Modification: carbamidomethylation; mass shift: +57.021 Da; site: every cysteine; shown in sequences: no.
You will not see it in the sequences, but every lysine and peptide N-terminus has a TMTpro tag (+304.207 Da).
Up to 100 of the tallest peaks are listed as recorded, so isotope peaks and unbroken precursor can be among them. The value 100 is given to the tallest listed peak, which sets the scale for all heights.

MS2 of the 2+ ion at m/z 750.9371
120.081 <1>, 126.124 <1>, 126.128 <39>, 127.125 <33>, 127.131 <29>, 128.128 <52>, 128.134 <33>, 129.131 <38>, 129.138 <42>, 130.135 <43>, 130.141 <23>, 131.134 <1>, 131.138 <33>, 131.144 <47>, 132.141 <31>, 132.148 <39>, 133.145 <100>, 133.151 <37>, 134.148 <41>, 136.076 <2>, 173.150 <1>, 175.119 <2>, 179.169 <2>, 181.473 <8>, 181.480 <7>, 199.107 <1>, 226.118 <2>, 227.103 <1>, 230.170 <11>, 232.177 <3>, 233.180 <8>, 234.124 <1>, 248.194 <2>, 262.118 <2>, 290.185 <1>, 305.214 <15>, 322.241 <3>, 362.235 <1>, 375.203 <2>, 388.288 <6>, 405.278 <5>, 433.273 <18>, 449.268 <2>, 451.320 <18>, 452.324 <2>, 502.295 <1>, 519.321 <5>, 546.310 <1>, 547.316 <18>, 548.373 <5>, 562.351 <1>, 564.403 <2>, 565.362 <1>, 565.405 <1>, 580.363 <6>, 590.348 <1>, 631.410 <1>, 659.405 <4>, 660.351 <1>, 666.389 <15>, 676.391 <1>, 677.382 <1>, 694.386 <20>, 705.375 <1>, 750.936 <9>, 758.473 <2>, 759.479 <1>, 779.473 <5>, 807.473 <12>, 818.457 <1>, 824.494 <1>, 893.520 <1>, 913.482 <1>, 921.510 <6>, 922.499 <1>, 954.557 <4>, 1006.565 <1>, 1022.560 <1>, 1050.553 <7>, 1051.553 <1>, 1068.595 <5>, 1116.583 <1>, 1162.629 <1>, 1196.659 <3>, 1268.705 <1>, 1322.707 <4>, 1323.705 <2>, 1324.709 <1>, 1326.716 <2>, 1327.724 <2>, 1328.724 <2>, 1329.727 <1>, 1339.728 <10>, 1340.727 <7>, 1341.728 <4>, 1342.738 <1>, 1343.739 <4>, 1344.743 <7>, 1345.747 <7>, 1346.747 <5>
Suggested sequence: QNFINEK (very high)
Modifications: only the fixed ones
Bonds covered: 6 of 6
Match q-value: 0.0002
Precursor neutral mass: 1499.860 Da
Residues the ladder does not order: none
Fragment assignments: 120.081 is immonium F; 126.124 is reporter ion; 126.128 is reporter ion; 127.125 is reporter ion; 127.131 is reporter ion; 128.128 is reporter ion; 128.134 is reporter ion; 129.131 is reporter ion; 129.138 is reporter ion; 130.135 is reporter ion; 130.141 is reporter ion; 131.134 is reporter ion; 131.138 is reporter ion; 131.144 is reporter ion; 132.141 is reporter ion; 132.148 is reporter ion; 133.145 is reporter ion; 133.151 is reporter ion; 134.148 is reporter ion; 234.124 is int(NF-CO); 262.118 is int(NF); 305.214 is tag ion; 375.203 is int(NFI); 405.278 is a1; 433.273 is b1; 451.320 is y1; 452.324 is y1 M+1; 519.321 is a2; 547.316 is b2; 562.351 is y2-H2O; 580.363 is y2; 666.389 is a3; 676.391 is y3-H2O; 677.382 is y3-NH3; 694.386 is b3; 750.936 is parent^2; 779.473 is a4; 807.473 is b4; 893.520 is a5; 921.510 is b5; 954.557 is y5; 1022.560 is a6; 1050.553 is b6; 1051.553 is b6 M+1; 1068.595 is y6

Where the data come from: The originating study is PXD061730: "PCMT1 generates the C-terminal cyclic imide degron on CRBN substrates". The study covers Homo sapiens and Mus musculus. Sample conditions: run type: fraction series; material: hippocampus; tmt channels: wild type and Crbn knockout mice (4 each); fraction: 10. The enzyme used for digestion was trypsin. Instrument: Orbitrap Eclipse; fragmentation: HCD.